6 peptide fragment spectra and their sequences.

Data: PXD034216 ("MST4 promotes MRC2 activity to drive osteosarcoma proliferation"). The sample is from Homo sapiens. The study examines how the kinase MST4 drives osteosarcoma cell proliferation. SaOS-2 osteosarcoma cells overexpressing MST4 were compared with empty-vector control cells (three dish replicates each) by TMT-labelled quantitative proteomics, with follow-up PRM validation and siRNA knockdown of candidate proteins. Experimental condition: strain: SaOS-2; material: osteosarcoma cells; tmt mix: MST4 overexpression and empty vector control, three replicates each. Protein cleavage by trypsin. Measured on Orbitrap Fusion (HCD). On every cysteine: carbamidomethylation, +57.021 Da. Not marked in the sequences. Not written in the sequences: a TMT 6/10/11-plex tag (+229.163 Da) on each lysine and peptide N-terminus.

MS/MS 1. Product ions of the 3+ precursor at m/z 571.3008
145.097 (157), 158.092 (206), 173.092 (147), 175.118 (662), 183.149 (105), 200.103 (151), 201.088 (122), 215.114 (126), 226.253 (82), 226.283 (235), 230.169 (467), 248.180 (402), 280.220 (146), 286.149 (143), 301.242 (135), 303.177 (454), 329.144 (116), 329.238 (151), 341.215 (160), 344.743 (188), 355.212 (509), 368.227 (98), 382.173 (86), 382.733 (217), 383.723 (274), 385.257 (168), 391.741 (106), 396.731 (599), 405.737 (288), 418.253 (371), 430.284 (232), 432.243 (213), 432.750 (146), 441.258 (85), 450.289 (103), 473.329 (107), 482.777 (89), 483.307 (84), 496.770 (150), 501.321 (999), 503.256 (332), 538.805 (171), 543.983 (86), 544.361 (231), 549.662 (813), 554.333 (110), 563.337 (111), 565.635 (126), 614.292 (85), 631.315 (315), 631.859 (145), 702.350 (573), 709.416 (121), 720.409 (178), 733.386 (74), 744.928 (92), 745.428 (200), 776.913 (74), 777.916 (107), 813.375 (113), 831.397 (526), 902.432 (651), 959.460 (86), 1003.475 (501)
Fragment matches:
y1	175.118
y3	303.177
y5	503.256
y6	631.315
y7	702.350
y8	831.397
y9	902.432
y10	1003.475
b1	329.238
b2	430.284
b3	501.321
b5	709.416
b5^2+	355.212
b6^2+	405.737
b7^2+	441.258
y1-NH3	158.092
y2-NH3	215.114
y3-NH3	286.149
y6-NH3	614.292
y8-H2O	813.375
b3-H2O	483.307
b6-H2O^2+	396.731
b8-H2O^2+	496.770
a1	301.242
a3	473.329
int TA-CO	145.097
int TA	173.092
int AQ	200.103
int AE	201.088
int EAQ	329.144
intact tag	230.169
Putative peptide: VTAAHTAEAQAEAGR
ID confidence: high
Other possibilities: none close
Theoretical neutral mass: 1710.8852 Da; Backbone bonds with an ion: 11 of 14; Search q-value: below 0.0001; Precursor neutral mass: 1710.881 Da

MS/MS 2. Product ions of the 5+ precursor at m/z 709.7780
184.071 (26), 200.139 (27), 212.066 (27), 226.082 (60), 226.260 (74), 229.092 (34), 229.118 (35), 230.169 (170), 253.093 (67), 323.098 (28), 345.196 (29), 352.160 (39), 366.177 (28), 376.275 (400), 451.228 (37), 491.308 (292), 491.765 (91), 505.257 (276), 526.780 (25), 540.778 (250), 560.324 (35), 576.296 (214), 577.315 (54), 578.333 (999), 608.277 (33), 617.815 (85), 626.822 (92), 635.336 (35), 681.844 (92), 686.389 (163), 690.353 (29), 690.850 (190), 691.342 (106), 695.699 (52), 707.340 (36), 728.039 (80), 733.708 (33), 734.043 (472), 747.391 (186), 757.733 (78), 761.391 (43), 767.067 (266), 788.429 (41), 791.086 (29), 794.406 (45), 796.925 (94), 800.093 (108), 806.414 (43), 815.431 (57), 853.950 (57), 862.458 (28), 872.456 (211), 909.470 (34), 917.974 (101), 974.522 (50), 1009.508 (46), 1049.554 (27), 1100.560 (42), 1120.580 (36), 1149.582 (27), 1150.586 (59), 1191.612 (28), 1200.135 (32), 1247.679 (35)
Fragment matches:
y1	376.275
y3	578.333
b1	345.196
b4	686.389
b5	815.431
b6	872.456
b7	1009.508
b7^2+	505.257
b8^2+	540.778
b9^2+	576.296
b10^2+	626.822
b11^2+	690.850
b12^2+	747.391
b13^2+	796.925
b14^2+	853.950
b15^2+	917.974
b16^2+	974.522
b17^3+	695.699
b18^2+	1100.560
b18^3+	734.043
b19^3+	767.067
b20^3+	800.093
y3-H2O	560.324
y5-NH3	788.429
b10-H2O^2+	617.815
b11-H2O^2+	681.844
b15-NH3^2+	909.470
int NN	229.092
int ID	229.118
int HD	253.093
int HDV	352.160
int LHD	366.177
int HDVV	451.228
intact tag	230.169
Putative peptide: DLIDEGHAATQLVNQLHDVVVENNLSDK
ID confidence: high
Other possibilities: none close
Theoretical neutral mass: 3543.8575 Da; Backbone bonds with an ion: 20 of 27; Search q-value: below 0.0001; Precursor neutral mass: 3543.854 Da

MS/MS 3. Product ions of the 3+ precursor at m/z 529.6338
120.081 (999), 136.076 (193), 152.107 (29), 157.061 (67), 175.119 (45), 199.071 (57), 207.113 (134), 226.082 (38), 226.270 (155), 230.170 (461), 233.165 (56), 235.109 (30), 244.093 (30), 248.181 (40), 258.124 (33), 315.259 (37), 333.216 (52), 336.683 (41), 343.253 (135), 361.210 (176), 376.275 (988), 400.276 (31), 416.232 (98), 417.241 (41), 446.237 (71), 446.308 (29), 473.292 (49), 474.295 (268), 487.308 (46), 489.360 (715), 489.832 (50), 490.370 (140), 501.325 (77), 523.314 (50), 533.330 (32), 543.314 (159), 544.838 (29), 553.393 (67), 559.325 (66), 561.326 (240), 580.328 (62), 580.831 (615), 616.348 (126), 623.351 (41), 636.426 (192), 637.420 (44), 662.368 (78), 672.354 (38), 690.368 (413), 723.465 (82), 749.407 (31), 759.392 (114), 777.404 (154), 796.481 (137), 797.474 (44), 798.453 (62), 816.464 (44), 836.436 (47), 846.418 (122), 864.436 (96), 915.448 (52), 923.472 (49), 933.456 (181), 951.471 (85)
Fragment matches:
y1	376.275
y2	489.360
y3	636.426
y4	723.465
b1	361.210
b2	474.295
b3	561.326
b4	690.368
b5	777.404
b6	864.436
b7	951.471
b3-H2O	543.314
b4-H2O	672.354
b5-H2O	759.392
b6-H2O	846.418
b7-H2O	933.456
a1	333.216
a3	533.330
a5	749.407
a6	836.436
a7	923.472
int SF-CO	207.113
int SF	235.109
Imm-F	120.081
intact tag	230.170
Putative peptide: MLSESSSFLK
ID confidence: high
Other possibilities: none close
Theoretical neutral mass: 1585.8791 Da; Backbone bonds with an ion: 9 of 9; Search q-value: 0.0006; Precursor neutral mass: 1585.880 Da

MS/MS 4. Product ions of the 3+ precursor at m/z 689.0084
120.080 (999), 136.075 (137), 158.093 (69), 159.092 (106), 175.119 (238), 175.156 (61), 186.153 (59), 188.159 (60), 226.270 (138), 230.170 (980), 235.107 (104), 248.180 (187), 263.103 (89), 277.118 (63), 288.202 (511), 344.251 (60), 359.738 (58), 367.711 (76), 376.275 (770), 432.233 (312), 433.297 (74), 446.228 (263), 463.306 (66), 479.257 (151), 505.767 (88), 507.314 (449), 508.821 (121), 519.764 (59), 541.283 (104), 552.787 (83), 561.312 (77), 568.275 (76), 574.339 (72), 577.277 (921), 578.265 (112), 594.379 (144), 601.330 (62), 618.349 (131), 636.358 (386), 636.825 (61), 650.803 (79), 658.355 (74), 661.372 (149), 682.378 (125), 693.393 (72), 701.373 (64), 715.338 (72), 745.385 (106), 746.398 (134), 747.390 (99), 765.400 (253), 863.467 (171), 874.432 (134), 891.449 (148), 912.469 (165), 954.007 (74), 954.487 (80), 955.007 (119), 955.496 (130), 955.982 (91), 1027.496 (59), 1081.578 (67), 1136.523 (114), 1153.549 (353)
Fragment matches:
y1	376.275
y2	507.314
y3	636.358
y4	765.400
y5	912.469
y6	1027.496
b6	891.449
b6^2+	446.228
b7^2+	519.764
b8	1153.549
b8^2+	577.277
b10^2+	715.338
y3-H2O	618.349
y4-H2O	747.390
b3-NH3	601.330
b4-NH3	658.355
b5-NH3	745.385
b6-NH3	874.432
b8-NH3	1136.523
b8-H2O^2+	568.275
int FD-CO	235.107
int FD	263.103
int EF	277.118
Imm-F	120.080
intact tag	230.170
Putative peptide: RMTGSEFDFEEMK
ID confidence: high
Other possibilities: none close
Theoretical neutral mass: 2064.0062 Da; Backbone bonds with an ion: 7 of 12; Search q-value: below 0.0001; Precursor neutral mass: 2064.003 Da

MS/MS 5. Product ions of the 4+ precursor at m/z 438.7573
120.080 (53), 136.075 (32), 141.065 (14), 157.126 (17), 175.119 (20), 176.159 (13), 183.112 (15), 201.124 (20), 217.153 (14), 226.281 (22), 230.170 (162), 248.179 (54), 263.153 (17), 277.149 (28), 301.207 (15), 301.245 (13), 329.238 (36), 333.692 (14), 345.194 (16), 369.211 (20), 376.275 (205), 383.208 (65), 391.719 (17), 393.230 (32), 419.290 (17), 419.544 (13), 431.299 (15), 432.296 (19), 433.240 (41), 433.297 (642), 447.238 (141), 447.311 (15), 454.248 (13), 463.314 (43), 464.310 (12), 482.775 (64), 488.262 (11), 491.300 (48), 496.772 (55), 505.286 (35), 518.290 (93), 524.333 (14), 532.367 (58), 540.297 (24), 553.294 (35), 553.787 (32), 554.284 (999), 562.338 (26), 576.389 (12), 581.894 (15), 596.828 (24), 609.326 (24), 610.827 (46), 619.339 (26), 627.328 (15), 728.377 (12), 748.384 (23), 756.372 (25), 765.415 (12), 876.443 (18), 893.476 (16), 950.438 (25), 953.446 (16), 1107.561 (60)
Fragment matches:
y1	376.275
y2	433.297
y2^2+	217.153
y3	532.367
b4	765.415
b4^2+	383.208
b5	893.476
b5^2+	447.238
b6^2+	496.772
b7	1107.561
b7^2+	554.284
b8^2+	610.827
b3-NH3	619.339
b4-NH3	748.384
b5-NH3	876.443
b6-NH3^2+	488.262
Imm-Y	136.075
intact tag	230.170
Putative peptide: SRYEQVDLVGK
ID confidence: high
Other possibilities: none close
Theoretical neutral mass: 1750.9983 Da; Backbone bonds with an ion: 7 of 10; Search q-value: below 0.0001; Precursor neutral mass: 1751.000 Da

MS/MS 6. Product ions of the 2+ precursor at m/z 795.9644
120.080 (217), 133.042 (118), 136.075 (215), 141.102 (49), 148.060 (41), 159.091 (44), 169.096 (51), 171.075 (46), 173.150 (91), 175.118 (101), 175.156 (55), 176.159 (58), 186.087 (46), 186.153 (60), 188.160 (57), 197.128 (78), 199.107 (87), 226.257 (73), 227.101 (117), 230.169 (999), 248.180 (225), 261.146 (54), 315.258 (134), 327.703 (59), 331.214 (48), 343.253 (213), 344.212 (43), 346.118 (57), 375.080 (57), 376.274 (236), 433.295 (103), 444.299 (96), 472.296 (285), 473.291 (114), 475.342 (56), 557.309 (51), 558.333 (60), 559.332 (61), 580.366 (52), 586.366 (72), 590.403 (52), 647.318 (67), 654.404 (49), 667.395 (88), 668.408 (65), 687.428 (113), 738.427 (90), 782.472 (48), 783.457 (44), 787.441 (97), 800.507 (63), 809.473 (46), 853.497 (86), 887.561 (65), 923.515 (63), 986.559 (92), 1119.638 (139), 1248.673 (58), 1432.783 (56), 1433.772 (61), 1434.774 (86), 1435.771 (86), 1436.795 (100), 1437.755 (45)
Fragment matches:
y1	376.274
y2	433.295
y3	580.366
y4	667.395
y5	738.427
y6	809.473
y7	923.515
y9	1119.638
y10	1248.673
b1	343.253
b2	472.296
b4	668.408
b5	782.472
b6	853.497
a1	315.258
a2	444.299
prec-NH3^2+	787.441
Imm-F	120.080
intact tag	230.169
Putative peptide: LEPVNAASFGK
ID confidence: high
Other possibilities: none close
Theoretical neutral mass: 1589.9183 Da; Backbone bonds with an ion: 9 of 10; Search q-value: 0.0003; Precursor neutral mass: 1589.914 Da